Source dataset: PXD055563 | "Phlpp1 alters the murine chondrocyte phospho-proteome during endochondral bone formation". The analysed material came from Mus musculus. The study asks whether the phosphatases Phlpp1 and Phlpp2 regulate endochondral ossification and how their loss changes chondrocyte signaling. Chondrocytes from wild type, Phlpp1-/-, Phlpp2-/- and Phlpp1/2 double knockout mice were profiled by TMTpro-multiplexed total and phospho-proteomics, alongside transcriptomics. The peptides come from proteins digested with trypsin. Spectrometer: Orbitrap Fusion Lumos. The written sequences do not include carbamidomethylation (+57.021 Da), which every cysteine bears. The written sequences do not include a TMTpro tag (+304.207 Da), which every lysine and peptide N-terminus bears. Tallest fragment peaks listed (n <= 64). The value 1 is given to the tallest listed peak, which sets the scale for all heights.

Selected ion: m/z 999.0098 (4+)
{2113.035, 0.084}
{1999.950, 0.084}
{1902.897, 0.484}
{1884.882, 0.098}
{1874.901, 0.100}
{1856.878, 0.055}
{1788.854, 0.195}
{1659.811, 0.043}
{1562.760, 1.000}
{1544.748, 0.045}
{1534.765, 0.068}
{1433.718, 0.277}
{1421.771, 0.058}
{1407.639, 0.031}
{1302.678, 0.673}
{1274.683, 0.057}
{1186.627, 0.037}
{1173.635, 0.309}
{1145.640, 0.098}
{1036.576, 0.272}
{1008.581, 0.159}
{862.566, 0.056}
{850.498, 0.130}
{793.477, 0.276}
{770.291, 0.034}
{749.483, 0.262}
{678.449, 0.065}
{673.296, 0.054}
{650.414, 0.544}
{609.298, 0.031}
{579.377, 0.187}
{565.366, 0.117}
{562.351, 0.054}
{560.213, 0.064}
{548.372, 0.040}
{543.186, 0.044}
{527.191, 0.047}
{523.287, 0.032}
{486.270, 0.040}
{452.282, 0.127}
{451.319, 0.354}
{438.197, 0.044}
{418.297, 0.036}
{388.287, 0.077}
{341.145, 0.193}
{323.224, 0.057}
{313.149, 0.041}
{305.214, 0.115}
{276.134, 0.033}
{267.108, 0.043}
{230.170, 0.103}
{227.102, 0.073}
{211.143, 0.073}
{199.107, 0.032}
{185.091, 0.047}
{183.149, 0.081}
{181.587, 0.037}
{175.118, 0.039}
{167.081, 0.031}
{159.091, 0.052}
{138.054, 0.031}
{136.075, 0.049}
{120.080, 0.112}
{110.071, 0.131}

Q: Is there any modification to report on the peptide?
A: Yes, namely oxidation on M22.

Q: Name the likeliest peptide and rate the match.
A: FILDGWHEMEPENPLFQPSPSM[+15.9949]NNLVAQK
Estimated probability: 99%

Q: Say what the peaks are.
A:
* 1562.760 = b10
* 1302.678 = b8
* 650.414 = y3
* 1902.897 = b13
* 451.319 = y1
* 1173.635 = b7
* 1433.718 = b9
* 793.477 = b4
* 1036.576 = b6
* 749.483 = y4
* 1788.854 = b12
* 341.145 = int. PEN
* 579.377 = y2
* 1008.581 = a6
* 110.071 = Imm-H
* 850.498 = b5
* 452.282 = b1
* 565.366 = b2
* 305.214 = intact tag
* 120.080 = Imm-F
* 1874.901 = a13
* 1145.640 = a7
* 1884.882 = b13-H2O
* 1999.950 = b14
* 2113.035 = b15
* 183.149 = int. PL-CO
* 211.143 = int. PL
* 227.102 = int. EP
* 1534.765 = a10
* 678.449 = b3
* 560.213 = int. PSM[+15.9949]NN
* 1421.771 = y10
* 1274.683 = a8
* 862.566 = y5
* 562.351 = y2-NH3
* 673.296 = int. PSM[+15.9949]NNL
* 159.091 = Imm-W
* 185.091 = int. PS
* 527.191 = int. HEME
* 1544.748 = b10-H2O
* 438.197 = int. PENP
* 267.108 = int. HE
* 1659.811 = b11
* 313.149 = int. QPS
* 486.270 = int. PLFQ
* 276.134 = int. FQ
* 199.107 = int. EP-CO
* 167.081 = int. PS-H2O

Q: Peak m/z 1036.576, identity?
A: You are looking at b6 at m/z 1036.576, which corresponds to the first 6 residues (FILDGW), charge 1+.

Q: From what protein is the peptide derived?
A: Hydroxyacyl-coenzyme A dehydrogenase, mitochondrial (Hadh, Q61425), residues 272 to 300.

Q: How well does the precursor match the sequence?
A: The calculated m/z comes out at 999.0097, for an error of +0.1 ppm.